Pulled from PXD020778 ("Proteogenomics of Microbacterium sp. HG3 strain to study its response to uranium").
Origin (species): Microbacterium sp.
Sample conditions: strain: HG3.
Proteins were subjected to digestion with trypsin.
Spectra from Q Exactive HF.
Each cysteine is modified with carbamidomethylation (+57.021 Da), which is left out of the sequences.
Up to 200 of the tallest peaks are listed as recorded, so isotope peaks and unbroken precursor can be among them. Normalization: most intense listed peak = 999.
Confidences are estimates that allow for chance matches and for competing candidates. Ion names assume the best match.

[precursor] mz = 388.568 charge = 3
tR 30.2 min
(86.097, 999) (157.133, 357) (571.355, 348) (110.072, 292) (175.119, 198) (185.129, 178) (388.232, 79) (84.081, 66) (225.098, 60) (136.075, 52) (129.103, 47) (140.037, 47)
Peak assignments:
- 86.097: imm L/I
- 110.072: imm H
- 157.133: a2
- 175.119: y1
- 185.129: b2
- 225.098: internal-SH
- 571.355: y5
Rank 1: LAIASHPVLSR 0.90
Chemical formula: C52H90N16O14; Calculated monoisotopic mass: 1162.6822 Da; Matched intensity: 89%